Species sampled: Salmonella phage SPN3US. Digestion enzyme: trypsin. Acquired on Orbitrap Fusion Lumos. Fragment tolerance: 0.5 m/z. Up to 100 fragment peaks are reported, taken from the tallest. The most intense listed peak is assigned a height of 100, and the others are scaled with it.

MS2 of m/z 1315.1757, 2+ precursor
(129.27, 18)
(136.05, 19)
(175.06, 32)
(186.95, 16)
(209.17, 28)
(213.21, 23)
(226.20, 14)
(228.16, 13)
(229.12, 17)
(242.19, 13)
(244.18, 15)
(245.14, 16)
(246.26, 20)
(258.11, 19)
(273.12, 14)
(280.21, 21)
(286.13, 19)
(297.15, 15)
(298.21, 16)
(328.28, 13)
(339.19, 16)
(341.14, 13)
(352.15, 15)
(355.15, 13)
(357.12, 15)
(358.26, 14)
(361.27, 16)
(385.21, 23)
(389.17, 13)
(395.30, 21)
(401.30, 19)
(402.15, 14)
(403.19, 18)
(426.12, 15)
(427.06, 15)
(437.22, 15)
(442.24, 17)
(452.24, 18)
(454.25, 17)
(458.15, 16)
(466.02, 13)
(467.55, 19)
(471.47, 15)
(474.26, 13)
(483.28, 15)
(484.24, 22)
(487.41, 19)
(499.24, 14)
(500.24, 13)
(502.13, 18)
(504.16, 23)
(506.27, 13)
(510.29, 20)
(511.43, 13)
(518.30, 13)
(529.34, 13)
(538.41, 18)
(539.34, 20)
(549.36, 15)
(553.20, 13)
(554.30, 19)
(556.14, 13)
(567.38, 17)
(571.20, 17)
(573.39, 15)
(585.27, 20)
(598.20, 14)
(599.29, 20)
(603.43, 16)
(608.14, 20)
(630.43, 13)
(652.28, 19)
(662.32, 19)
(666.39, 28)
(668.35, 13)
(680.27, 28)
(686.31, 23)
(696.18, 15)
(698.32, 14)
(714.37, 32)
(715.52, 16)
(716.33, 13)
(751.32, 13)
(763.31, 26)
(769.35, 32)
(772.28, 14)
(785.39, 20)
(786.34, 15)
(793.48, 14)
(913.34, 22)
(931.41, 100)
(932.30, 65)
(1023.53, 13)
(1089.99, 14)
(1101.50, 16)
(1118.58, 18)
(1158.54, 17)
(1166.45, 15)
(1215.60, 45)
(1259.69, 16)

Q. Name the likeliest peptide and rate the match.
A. AHADGFDAFASPNLPPLLEAGIHIR (good, 90%) / TNGEVTLAGGATSPLTGGLPATATEDVK via the M+1 peak (speculative, 5%)

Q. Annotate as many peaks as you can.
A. y_1 175.06; b_2 209.17; b_3 280.21; b_4 395.30; b_5 452.24; y_4 538.41; b_6 599.29; y_6 666.39; a_7 686.31; b_7 714.37; b_7 isotope 715.52; b_8 785.39; y_11 1215.60

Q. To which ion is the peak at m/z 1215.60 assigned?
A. The m/z 1215.60 peak is y_11, meaning the last 11 residues (PPLLEAGIHIR), charge 1+.